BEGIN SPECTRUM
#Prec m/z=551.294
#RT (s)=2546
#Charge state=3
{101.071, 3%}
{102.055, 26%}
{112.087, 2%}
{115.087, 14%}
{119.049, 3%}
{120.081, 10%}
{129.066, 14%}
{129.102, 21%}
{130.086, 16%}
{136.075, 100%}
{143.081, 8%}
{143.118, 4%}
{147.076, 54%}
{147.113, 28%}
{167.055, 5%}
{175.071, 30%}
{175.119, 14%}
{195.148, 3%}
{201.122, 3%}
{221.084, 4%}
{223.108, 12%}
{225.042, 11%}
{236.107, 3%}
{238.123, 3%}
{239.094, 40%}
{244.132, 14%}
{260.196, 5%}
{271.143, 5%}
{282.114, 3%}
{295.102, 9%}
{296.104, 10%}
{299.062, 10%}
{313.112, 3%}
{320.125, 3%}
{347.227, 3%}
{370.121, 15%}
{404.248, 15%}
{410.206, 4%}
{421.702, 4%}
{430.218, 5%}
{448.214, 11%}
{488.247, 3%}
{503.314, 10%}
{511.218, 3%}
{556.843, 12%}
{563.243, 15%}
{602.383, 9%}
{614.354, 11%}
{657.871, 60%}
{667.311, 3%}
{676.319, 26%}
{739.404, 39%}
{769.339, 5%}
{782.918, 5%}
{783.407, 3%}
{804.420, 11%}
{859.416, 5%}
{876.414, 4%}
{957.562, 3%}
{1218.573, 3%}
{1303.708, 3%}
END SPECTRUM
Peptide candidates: {"SSYSDRPGTVVVGSIK": "confident"}
Calculated monoisotopic mass: 1650.8577 Da | Share of listed intensity explained: 54% | Cleavages seen: 11 of 15 | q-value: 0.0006 | Neutral mass: 1650.860 Da
Fragment annotation: 112.087 is R-NH3 immonium, 129.102 is y1-H2O, 130.086 is y1-NH3, 136.075 is Y immonium, 147.076 is a2, 147.113 is y1, 175.071 is b2, 201.122 is int TV, 260.196 is y2, 320.125 is b3-H2O, 347.227 is y3, 404.248 is y4, 503.314 is y5, 556.843 is y11^2, 602.383 is y6, 614.354 is y12^2, 657.871 is y13^2, 739.404 is y14^2, 782.918 is y15^2

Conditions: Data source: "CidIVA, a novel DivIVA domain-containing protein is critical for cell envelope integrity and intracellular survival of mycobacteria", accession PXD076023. Experimental condition: organism: Mycobacterium smegmatis; material: cell lysate immunoprecipitate; treatment: anti-FLAG pull-down; time: 12 h growth. The proteins had been digested by trypsin. Note that the data were acquired on orbitrap with HCD fragmentation.